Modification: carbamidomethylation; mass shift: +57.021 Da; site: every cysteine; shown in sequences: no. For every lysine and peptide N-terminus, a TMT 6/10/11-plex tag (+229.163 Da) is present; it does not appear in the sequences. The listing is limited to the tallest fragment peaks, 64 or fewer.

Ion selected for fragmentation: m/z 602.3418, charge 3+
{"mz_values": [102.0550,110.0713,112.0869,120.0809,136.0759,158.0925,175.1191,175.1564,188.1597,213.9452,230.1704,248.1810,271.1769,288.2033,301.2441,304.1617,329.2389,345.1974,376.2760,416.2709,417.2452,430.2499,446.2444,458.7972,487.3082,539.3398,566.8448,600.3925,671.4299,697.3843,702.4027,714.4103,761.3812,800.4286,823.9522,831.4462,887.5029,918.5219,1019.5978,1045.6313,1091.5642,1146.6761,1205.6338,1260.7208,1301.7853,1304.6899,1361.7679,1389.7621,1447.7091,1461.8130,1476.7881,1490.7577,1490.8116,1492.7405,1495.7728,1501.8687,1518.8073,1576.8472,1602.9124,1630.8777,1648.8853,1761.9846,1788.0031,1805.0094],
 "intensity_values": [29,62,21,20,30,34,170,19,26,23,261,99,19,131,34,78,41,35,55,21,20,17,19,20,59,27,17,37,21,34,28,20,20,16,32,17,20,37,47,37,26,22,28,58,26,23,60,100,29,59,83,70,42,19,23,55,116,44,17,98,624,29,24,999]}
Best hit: VSAIASEGKAEER
Estimated confidence: very high
Not ruled out: none
Mods: only the fixed ones; Formula: C71[13C]8H135N19[15N]2O26; Monoisotopic mass: 1804.0096 Da; Precursor mass error: -3.3 ppm; Matched intensity: 49%; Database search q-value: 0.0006; Organism: Homo sapiens; Precursor neutral mass: 1804.004 Da
Identified fragments:
175.1191	y1
304.1617	y2
918.5219	y6
1205.6338	y9
1389.7621	y11
1476.7881	y12
329.2389	b1
416.2709	b2
487.3082	b3
600.3925	b4
671.4299	b5
887.5029	b7
1301.7853	b9
1501.8687	b11
158.0925	y1-NH3
301.2441	a1
1805.0094	precursor
102.0550	Imm-E
112.0869	Imm-R-NH3
230.1704	cleaved tag

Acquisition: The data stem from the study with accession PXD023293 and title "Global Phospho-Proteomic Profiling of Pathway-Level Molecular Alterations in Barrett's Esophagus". The sample was taken from Homo sapiens. Sample details: material: esophageal biopsy; multiplexed: Barrett's esophagus, paired adjacent normal and non-Barrett's control biopsies. The proteins were cleaved with trypsin. Tandem mass spectra were obtained on Q Exactive HF-X. Note that fragments of known charge are reported as if singly charged.